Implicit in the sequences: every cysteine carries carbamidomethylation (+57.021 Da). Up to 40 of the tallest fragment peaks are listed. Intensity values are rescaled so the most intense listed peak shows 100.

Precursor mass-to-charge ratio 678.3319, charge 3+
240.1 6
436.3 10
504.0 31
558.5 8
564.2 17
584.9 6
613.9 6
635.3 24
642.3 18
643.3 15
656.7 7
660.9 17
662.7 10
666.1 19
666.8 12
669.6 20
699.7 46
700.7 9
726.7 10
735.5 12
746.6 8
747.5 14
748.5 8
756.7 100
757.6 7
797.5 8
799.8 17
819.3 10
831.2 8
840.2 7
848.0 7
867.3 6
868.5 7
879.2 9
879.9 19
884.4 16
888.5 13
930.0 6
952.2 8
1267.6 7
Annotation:
240.1: b2-H2O
436.3: y3
504.0: b4-H2O
564.2: y4
584.9: y10++
635.3: y5
699.7: b12++
726.7: b13-H2O++
735.5: b13++
747.5: y13-H2O++
756.7: y13++
799.8: b14++
819.3: y7
888.5: y15++
930.0: b16++
1267.6: y11
Shortlist:
- EQYTPFVSVYALAQCTR (high, 99%)
Molecular formula: C91H137N23O28S; Theoretical neutral mass: 2031.9724 Da; Error: +0.7 ppm; Cleavages seen: 9 of 16; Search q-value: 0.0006; Measured neutral mass: 2031.974 Da

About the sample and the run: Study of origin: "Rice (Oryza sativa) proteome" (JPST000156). Sample: Oryza sativa. Sample conditions: material: undifferentiated cultured cells; extract: tryptic digest. Peptides were generated by digestion with trypsin. Which instrument? LTQ Orbitrap. MS2 resolution: low (0.5 m/z tolerance).